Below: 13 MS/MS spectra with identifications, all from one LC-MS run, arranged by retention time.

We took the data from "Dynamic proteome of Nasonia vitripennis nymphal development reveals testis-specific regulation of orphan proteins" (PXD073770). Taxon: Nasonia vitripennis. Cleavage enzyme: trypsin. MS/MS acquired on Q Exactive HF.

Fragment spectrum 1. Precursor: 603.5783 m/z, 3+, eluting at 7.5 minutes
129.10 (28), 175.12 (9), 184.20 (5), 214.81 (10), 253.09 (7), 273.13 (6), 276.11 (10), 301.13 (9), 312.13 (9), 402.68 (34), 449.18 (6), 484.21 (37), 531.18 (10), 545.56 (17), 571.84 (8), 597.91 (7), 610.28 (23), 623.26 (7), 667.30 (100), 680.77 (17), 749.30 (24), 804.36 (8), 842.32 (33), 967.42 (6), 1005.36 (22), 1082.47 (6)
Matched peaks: 175.12 (y(1)), 610.28 (y(6)), 667.30 (y(7)), 804.36 (y(8)), 402.68 (y(8)^2), 967.42 (y(9)), 484.21 (y(9)^2), 1082.47 (y(10)), 623.26 (y(11)^2), 680.77 (y(12)^2), 749.30 (y(13)^2), 545.56 (y(14)^3), 312.13 (b(3)), 449.18 (b(4)), 842.32 (b(7)), 1005.36 (b(8)), 597.91 (precursor-17^3), 253.09 (int(HD)), 273.13 (int(YH-28)), 301.13 (int(YH)), 531.18 (int(HDYD))
Best candidate: SSHHDYDYHGSSSSSR
Estimated probability: 99%
Competing matches: none found
Share of listed intensity explained: 87%; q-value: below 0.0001

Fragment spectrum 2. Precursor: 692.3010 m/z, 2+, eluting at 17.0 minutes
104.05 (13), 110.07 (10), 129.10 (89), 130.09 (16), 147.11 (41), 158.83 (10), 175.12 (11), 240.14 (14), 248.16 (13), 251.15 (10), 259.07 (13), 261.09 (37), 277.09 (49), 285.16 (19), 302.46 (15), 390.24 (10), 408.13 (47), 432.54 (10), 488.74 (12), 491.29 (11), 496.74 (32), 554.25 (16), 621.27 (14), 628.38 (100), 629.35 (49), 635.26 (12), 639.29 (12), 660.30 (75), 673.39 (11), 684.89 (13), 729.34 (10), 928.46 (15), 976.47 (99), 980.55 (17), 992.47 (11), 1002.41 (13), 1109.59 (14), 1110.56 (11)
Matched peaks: 147.11 (y(1)), 248.16 (y(2)), 976.47 (y(8)), 488.74 (y(8)^2), 277.09 (b(2)), 408.13 (b(3)), 129.10 (y(1)-18), 130.09 (y(1)-17), 259.07 (b(2)-18), 660.30 (precursor-64^2), 104.05 (immonium M)
Best candidate: M[Oxidation]EMPQKDEMTK
Estimated probability: 85%
Competing matches: MEM[Oxidation]PQKDEMTK [5%]
Share of listed intensity explained: 48%; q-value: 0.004; Taxon: Nasonia vitripennis

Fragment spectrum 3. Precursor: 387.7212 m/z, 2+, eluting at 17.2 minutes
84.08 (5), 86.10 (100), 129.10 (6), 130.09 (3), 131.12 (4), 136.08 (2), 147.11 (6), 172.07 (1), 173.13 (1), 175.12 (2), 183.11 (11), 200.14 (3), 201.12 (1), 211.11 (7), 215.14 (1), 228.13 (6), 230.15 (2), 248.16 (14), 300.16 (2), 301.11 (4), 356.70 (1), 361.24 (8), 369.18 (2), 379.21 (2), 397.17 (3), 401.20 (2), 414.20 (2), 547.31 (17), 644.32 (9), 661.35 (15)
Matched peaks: 147.11 (y(1)), 248.16 (y(2)), 361.24 (y(3)), 547.31 (y(5)), 661.35 (y(6)), 228.13 (b(2)), 414.20 (b(4)), 129.10 (y(1)-18), 130.09 (y(1)-17), 230.15 (y(2)-18), 644.32 (y(6)-17), 211.11 (b(2)-17), 397.17 (b(4)-17), 200.14 (a(2)), 379.21 (precursor-17^2), 172.07 (int(NG)), 215.14 (int(LT)), 300.16 (int(GEL)), 301.11 (int(NGE)), 401.20 (int(GELT)), 84.08 (immonium K-17), 86.10 (immonium L/I)
Best candidate: LNGELTK
Estimated probability: 99%
Competing matches: none found
Share of listed intensity explained: 90%; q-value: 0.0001; Taxon: Nasonia vitripennis

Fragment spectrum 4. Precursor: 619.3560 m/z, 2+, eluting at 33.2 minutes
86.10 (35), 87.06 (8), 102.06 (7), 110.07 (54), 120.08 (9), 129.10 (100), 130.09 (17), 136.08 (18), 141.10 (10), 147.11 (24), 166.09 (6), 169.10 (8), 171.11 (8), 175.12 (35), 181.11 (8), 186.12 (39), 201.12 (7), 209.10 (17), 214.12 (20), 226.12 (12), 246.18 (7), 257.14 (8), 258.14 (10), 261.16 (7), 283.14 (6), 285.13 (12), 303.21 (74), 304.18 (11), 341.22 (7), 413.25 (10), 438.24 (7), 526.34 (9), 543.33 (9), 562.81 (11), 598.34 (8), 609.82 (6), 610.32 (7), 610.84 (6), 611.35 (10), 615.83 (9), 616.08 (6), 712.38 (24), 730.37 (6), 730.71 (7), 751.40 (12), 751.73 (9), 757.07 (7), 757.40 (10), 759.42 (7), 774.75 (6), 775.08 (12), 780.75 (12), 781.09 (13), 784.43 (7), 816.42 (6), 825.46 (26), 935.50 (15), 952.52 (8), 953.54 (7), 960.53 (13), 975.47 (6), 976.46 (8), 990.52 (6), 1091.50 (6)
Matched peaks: 175.12 (y(1)), 303.21 (y(2)), 712.38 (y(5)), 825.46 (y(6)), 953.54 (y(7)), 562.81 (y(9)^2), 171.11 (b(2)), 413.25 (b(4)), 526.34 (b(5)), 935.50 (b(8)), 610.84 (precursor-17^2), 86.10 (immonium L/I), 87.06 (immonium N), 120.08 (immonium F)
Best candidate: IGNKLFFDKR
Estimated probability: 99%
Competing matches: none found
Share of listed intensity explained: 30%; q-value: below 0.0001

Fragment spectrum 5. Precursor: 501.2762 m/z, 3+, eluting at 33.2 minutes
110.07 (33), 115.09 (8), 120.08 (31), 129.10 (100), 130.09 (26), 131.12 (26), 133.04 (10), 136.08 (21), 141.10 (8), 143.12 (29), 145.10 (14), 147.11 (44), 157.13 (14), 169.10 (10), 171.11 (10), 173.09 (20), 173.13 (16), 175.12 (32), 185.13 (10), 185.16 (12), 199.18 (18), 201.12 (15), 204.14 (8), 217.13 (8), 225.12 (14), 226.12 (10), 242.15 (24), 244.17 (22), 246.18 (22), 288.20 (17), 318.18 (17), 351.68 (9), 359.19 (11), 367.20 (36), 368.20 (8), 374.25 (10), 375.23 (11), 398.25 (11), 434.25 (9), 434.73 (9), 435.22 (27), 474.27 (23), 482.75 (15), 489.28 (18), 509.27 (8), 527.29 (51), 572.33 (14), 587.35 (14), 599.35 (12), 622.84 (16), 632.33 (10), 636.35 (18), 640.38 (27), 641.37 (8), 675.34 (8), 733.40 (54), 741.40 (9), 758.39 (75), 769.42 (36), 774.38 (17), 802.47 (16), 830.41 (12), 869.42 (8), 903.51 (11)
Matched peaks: 175.12 (y(1)), 374.25 (y(3)), 489.28 (y(4)), 636.35 (y(5)), 733.40 (y(6)), 367.20 (y(6)^2), 398.25 (b(3)), 527.29 (b(4)), 640.38 (b(5)), 769.42 (b(6)), 120.08 (immonium F)
Best candidate: RLQEIEPFDKAR
Estimated probability: 99%
Competing matches: none found
Share of listed intensity explained: 25%; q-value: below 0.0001; Taxon: Nasonia vitripennis

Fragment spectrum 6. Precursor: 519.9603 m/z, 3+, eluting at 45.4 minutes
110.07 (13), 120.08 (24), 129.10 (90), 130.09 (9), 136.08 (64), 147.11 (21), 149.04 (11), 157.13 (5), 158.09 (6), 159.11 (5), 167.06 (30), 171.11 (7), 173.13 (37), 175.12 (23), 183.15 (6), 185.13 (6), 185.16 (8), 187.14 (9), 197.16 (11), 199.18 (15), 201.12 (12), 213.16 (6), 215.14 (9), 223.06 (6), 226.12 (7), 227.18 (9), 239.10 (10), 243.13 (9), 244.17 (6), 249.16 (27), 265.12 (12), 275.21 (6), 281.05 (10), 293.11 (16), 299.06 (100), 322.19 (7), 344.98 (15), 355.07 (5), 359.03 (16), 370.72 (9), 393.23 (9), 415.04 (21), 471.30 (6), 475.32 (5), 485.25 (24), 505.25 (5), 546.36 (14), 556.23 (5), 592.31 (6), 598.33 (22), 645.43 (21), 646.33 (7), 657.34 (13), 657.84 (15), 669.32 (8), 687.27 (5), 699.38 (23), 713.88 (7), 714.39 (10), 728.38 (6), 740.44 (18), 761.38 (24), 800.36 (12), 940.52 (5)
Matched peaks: 147.11 (y(1)), 275.21 (y(2)), 475.32 (y(4)), 546.36 (y(5)), 645.43 (y(6)), 669.32 (b(8)), 800.36 (b(9)), 129.10 (y(1)-18), 130.09 (y(1)-17), 713.88 (y(15)-18^2), 714.39 (y(15)-17^2), 183.15 (a(2))
Best candidate: LPAAGSGDMIVATVKK
Estimated probability: 90%
Competing matches: none found
Share of listed intensity explained: 21%; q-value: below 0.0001; Taxon: Nasonia vitripennis
Probably mixed in: KLLEEDKTLYFR/3 at m/z 518.96, with 175.12 (y(1)), 322.19 (y(2)), 485.25 (y(3)), 598.33 (y(4)), 699.38 (y(5)), 728.38 (b(6))

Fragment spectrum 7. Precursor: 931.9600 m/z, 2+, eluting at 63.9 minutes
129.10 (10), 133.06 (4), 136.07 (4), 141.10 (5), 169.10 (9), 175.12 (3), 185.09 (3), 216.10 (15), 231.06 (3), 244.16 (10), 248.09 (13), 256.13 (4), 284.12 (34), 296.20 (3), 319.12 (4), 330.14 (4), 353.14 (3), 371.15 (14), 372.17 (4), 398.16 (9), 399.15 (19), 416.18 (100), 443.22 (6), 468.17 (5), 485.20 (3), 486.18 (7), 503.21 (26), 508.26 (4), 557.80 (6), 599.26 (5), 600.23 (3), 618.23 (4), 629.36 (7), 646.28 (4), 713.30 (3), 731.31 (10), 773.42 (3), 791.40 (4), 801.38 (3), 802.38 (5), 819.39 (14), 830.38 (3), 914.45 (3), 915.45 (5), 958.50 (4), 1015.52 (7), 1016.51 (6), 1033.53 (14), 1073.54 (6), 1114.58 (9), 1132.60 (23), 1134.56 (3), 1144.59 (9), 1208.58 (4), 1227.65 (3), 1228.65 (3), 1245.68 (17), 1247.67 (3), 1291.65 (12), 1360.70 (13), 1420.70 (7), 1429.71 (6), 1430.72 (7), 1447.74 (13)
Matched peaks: 133.06 (y(1)), 248.09 (y(2)), 319.12 (y(3)), 416.18 (y(4)), 503.21 (y(5)), 618.23 (y(6)), 731.31 (y(7)), 830.38 (y(8)), 819.39 (b(7)), 1033.53 (b(9)), 1132.60 (b(10)), 1245.68 (b(11)), 1360.70 (b(12)), 1447.74 (b(13)), 231.06 (y(2)-17), 398.16 (y(4)-18), 399.15 (y(4)-17), 485.20 (y(5)-18), 486.18 (y(5)-17), 600.23 (y(6)-18), 713.30 (y(7)-18), 646.28 (b(5)-17), 801.38 (b(7)-18), 802.38 (b(7)-17), 915.45 (b(8)-17), 1015.52 (b(9)-18), 1016.51 (b(9)-17), 508.26 (b(9)-18^2), 1114.58 (b(10)-18), 557.80 (b(10)-18^2), 1227.65 (b(11)-18), 1228.65 (b(11)-17), 1429.71 (b(13)-18), 1430.72 (b(13)-17), 791.40 (a(7)), 141.10 (int(PA-28)), 169.10 (int(PA)), 185.09 (int(SP)), 256.13 (int(SPA)), 284.12 (int(PAD)), 371.15 (int(DSPA)), 136.07 (immonium Y)
Best candidate: KYQENGVLTVIDSPADN
Estimated probability: 99%
Competing matches: none found
Share of listed intensity explained: 78%; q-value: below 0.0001; Taxon: Nasonia vitripennis

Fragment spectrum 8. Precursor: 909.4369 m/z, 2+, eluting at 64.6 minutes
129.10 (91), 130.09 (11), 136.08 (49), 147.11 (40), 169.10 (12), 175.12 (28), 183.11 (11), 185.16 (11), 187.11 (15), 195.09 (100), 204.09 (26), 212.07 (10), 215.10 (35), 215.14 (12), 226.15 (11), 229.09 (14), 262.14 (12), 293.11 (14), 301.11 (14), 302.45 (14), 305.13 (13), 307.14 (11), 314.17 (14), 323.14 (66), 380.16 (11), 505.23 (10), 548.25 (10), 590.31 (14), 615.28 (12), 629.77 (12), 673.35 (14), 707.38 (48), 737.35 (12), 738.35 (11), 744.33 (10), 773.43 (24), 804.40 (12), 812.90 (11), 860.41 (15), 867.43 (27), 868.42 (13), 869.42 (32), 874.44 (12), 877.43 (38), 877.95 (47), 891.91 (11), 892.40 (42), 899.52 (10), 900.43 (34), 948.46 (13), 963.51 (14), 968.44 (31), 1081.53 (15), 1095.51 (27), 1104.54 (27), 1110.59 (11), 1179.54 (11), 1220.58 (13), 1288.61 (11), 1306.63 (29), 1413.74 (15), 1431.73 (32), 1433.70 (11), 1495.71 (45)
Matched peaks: 147.11 (y(1)), 262.14 (y(2)), 590.31 (y(6)), 737.35 (y(7)), 963.51 (y(9)), 1110.59 (y(10)), 1495.71 (y(14)), 195.09 (b(2)), 323.14 (b(3)), 380.16 (b(4)), 968.44 (b(9)), 1081.53 (b(10)), 129.10 (y(1)-18), 130.09 (y(1)-17), 673.35 (y(7)-64), 899.52 (y(9)-64), 1431.73 (y(14)-64), 305.13 (b(3)-18), 877.43 (precursor-64^2), 900.43 (precursor-18^2)
Best candidate: GHQGPC[Carbamidomethyl]AFLIM[Oxidation]ASGLDK
Estimated probability: 99%
Competing matches: none found
Share of listed intensity explained: 43%; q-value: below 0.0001

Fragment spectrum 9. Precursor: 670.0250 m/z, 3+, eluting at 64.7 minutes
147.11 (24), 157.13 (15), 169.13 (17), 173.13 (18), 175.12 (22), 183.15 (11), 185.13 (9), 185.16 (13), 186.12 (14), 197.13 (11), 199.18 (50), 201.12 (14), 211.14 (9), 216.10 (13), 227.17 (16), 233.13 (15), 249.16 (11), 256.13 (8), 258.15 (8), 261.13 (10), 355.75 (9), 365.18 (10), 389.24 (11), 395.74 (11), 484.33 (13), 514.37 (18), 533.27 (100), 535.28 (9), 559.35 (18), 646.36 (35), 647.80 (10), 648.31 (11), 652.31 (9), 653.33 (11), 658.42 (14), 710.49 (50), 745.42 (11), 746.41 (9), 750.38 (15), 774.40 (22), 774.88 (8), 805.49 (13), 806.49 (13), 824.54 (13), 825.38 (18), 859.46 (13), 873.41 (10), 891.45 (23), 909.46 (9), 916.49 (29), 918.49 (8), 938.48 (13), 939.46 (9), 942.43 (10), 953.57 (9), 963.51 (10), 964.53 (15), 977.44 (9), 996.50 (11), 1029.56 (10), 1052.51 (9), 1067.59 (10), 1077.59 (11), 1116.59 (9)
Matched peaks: 147.11 (y(1)), 389.24 (y(3)), 559.35 (y(5)), 658.42 (y(6)), 805.49 (y(7)), 774.40 (y(14)^2), 891.45 (y(16)^2), 227.17 (b(2)), 258.15 (y(2)-18), 199.18 (a(2)), 806.49 (y(7) M+1)
Best candidate: ILPHHQDTGGFFVAVLEK
Estimated probability: 90%
Competing matches: none found
Share of listed intensity explained: 21%; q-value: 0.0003
Probably mixed in: KHEIMDAINENPVIIIR/3 at m/z 669.03, with 175.12 (y(1)), 514.37 (y(4)), 710.49 (y(6)), 824.54 (y(7)), 938.48 (b(8)), 1052.51 (b(9))

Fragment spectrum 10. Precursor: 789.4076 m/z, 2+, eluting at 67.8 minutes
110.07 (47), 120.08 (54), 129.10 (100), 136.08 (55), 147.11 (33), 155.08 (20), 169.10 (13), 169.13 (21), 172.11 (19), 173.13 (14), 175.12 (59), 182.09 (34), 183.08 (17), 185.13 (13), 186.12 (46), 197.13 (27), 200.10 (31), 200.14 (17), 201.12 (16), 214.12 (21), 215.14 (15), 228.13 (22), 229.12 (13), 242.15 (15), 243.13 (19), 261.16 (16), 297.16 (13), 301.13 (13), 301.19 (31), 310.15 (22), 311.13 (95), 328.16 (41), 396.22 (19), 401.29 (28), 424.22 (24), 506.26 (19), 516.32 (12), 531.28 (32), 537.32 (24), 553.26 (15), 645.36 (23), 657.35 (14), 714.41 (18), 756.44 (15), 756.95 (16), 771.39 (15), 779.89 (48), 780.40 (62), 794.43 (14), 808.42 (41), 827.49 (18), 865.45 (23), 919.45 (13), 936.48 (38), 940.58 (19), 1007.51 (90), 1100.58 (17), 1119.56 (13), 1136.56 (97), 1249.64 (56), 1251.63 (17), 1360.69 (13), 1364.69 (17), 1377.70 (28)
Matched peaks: 175.12 (y(1)), 401.29 (y(3)), 516.32 (y(4)), 645.36 (y(5)), 808.42 (y(6)), 936.48 (y(7)), 1007.51 (y(8)), 1136.56 (y(9)), 1249.64 (y(10)), 1377.70 (y(11)), 200.10 (b(2)), 328.16 (b(3)), 919.45 (y(7)-17), 1360.69 (y(11)-17), 182.09 (b(2)-18), 183.08 (b(2)-17), 310.15 (b(3)-18), 311.13 (b(3)-17), 424.22 (b(4)-17), 553.26 (b(5)-17), 172.11 (a(2)), 779.89 (precursor-18^2), 780.40 (precursor-17^2), 201.12 (int(DL-28)), 215.14 (int(IE-28)), 229.12 (int(DL)), 242.15 (int(QI)), 243.13 (int(IE)), 136.08 (immonium Y)
Best candidate: QAQIEAQYEDLLR via the M+1 peak
Estimated probability: 90%
Competing matches: none found
Share of listed intensity explained: 56%

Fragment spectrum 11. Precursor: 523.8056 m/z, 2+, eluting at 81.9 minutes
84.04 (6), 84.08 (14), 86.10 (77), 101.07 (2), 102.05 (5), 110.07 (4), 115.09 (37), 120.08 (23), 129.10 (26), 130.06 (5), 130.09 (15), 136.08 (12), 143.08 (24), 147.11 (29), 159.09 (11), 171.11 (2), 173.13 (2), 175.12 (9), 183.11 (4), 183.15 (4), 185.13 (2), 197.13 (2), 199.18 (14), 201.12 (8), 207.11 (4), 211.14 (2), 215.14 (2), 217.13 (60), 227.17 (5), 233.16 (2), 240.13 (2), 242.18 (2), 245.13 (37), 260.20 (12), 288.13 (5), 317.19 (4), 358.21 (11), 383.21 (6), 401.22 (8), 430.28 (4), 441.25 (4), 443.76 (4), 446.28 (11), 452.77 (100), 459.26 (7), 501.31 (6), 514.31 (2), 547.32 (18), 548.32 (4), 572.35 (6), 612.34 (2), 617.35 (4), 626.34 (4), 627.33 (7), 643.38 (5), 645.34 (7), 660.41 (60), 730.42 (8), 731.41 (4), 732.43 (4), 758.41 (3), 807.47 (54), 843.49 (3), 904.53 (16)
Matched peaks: 147.11 (y(1)), 260.20 (y(2)), 446.28 (y(3)), 547.32 (y(4)), 660.41 (y(5)), 807.47 (y(6)), 904.53 (y(7)), 452.77 (y(7)^2), 143.08 (b(2)), 240.13 (b(3)), 129.10 (y(1)-18), 130.09 (y(1)-17), 242.18 (y(2)-18), 643.38 (y(5)-17), 443.76 (y(7)-18^2), 115.09 (a(2)), 197.13 (int(LT-18)), 215.14 (int(LT)), 217.13 (int(PF-28)), 245.13 (int(PF)), 288.13 (int(TW)), 358.21 (int(PFL)), 383.21 (int(LTW-18)), 401.22 (int(LTW)), 459.26 (int(PFLT)), 645.34 (int(PFLTW)), 84.08 (immonium K-17), 86.10 (immonium L/I), 120.08 (immonium F), 159.09 (immonium W)
Best candidate: AAPFLTWLK
Estimated probability: 99%
Competing matches: none found
Share of listed intensity explained: 81%; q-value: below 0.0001; Taxon: Nasonia vitripennis
Probably mixed in: LIEAQAVLSAAALAAR/3 at m/z 523.31, with 175.12 (y(1)), 227.17 (b(2)), 317.19 (y(3)), 430.28 (y(4)), 572.35 (y(6)), 730.42 (y(8))

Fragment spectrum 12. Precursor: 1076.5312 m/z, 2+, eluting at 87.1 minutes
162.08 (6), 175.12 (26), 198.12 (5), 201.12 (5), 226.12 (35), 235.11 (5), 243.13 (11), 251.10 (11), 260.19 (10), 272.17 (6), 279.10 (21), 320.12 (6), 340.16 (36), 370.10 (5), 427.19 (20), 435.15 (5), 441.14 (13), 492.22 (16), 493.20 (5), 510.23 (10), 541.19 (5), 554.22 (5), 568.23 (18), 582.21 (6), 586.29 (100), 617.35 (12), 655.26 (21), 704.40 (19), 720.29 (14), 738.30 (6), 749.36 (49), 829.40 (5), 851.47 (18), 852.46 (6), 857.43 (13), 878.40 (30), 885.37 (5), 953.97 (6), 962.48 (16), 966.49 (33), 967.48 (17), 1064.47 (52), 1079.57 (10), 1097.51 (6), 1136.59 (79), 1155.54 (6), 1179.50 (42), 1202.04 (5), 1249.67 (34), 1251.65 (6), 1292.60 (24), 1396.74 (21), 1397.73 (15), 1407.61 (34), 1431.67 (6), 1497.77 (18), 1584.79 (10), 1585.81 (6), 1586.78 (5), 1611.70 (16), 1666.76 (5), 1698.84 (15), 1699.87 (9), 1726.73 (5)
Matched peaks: 260.19 (y(2)), 617.35 (y(5)), 704.40 (y(6)), 851.47 (y(7)), 966.49 (y(8)), 1079.57 (y(9)), 1136.59 (y(10)), 1249.67 (y(11)), 1396.74 (y(12)), 1497.77 (y(13)), 1584.79 (y(14)), 1698.84 (y(15)), 962.48 (y(17)^2), 568.23 (b(5)), 655.26 (b(6)), 953.97 (y(17)-17^2), 738.30 (b(7)-18), 885.37 (b(8)-18), 1431.67 (b(13)-17), 340.16 (int(PQN)), 427.19 (int(PQNS))
Best candidate: [Acetyl]-GEPQNSTFLGLDFSTQQLK
Estimated probability: 99%
Competing matches: none found
Share of listed intensity explained: 38%; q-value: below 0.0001; Taxon: Nasonia vitripennis
Probably mixed in: YDFDGFDLDWEYPGAADR/2 at m/z 1076.45, with 175.12 (y(1)), 279.10 (b(2)), 541.19 (b(4)), 586.29 (y(6)), 749.36 (y(7)), 878.40 (y(8)), 1064.47 (y(9)), 1179.50 (y(10)), 1407.61 (y(12)), 1611.70 (y(14)), 1726.73 (y(15))

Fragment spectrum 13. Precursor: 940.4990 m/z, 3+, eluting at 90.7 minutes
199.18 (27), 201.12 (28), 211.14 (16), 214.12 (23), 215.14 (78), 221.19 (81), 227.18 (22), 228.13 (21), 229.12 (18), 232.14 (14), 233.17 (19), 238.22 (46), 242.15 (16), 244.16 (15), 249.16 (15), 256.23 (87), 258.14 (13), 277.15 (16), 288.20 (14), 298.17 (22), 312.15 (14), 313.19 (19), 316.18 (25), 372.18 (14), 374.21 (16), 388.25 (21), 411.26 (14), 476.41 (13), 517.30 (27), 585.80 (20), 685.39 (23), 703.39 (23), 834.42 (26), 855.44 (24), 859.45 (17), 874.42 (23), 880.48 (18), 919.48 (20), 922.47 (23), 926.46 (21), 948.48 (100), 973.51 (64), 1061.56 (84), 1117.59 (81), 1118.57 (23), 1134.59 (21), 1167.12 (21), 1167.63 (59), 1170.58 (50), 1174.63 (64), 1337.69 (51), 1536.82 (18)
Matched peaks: 388.25 (y(3)), 517.30 (y(4)), 703.39 (y(6)), 834.42 (y(7)), 948.48 (y(8)), 1061.56 (y(9)), 1174.63 (y(10)), 1337.69 (y(11)), 1536.82 (y(13)), 215.14 (b(2)), 316.18 (b(3)), 1170.58 (b(12)), 258.14 (y(2)-17), 685.39 (y(6)-18), 298.17 (b(3)-18), 411.26 (b(4)-18), 313.19 (int(LAQ))
Best candidate: TITITGNPDSVALAQYLINMSVELQK
Estimated probability: 90%
Competing matches: none found
Share of listed intensity explained: 40%; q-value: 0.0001